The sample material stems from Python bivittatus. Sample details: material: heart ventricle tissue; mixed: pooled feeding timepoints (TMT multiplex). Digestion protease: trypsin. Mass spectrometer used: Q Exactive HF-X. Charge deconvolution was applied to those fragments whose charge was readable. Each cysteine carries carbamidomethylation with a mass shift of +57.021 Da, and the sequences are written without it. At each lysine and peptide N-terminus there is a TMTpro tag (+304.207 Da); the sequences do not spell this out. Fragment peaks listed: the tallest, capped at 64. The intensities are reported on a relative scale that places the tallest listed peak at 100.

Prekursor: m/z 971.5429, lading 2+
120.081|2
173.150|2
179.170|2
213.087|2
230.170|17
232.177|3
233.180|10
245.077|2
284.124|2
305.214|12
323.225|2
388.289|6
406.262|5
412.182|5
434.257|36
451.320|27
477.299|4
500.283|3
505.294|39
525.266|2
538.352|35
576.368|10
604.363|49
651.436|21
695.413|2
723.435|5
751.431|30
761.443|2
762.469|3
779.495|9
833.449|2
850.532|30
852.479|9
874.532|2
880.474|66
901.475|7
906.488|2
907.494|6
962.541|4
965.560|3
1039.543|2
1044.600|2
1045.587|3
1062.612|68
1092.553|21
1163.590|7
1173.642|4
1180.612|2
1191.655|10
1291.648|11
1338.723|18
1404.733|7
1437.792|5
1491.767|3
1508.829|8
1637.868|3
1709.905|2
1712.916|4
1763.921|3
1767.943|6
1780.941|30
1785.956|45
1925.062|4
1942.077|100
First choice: EAVFEPDAQLSK 99%
Theoretical neutral mass: 1941.0704 Da; Precursor mass error: +0.4 ppm; Share of listed intensity explained: 80%; Cleavages seen: 11 of 11; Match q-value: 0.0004; Species: Python bivittatus; Neutral mass: 1941.071 Da
Fragment assignments:
120.081|2 <F immonium>
173.150|2 <unknown>
179.170|2 <unknown>
213.087|2 <PD internal>
230.170|17 <unknown>
232.177|3 <unknown>
233.180|10 <unknown>
245.077|2 <unknown>
284.124|2 <PDA internal>
305.214|12 <intact tag>
323.225|2 <unknown>
388.289|6 <unknown>
406.262|5 <a1>
412.182|5 <PDAQ internal>
434.257|36 <b1>
451.320|27 <y1>
477.299|4 <a2>
500.283|3 <unknown>
505.294|39 <b2>
525.266|2 <PDAQL internal>
538.352|35 <y2>
576.368|10 <a3>
604.363|49 <b3>
651.436|21 <y3>
695.413|2 <unknown>
723.435|5 <a4>
751.431|30 <b4>
761.443|2 <unknown>
762.469|3 <y4-NH3>
779.495|9 <y4>
833.449|2 <unknown>
850.532|30 <y5>
852.479|9 <a5>
874.532|2 <unknown>
880.474|66 <b5>
901.475|7 <unknown>
906.488|2 <unknown>
907.494|6 <unknown>
962.541|4 <prec-H2O^2+>
965.560|3 <y6>
1039.543|2 <unknown>
1044.600|2 <y7-H2O>
1045.587|3 <y7-NH3>
1062.612|68 <y7>
1092.553|21 <b7>
1163.590|7 <b8>
1173.642|4 <y8-H2O>
1180.612|2 <unknown>
1191.655|10 <y8>
1291.648|11 <b9>
1338.723|18 <y9>
1404.733|7 <b10>
1437.792|5 <y10>
1491.767|3 <b11>
1508.829|8 <y11>
1637.868|3 <unknown>
1709.905|2 <unknown>
1712.916|4 <unknown>
1763.921|3 <unknown>
1767.943|6 <unknown>
1780.941|30 <unknown>
1785.956|45 <unknown>
1925.062|4 <unknown>
1942.077|100 <prec>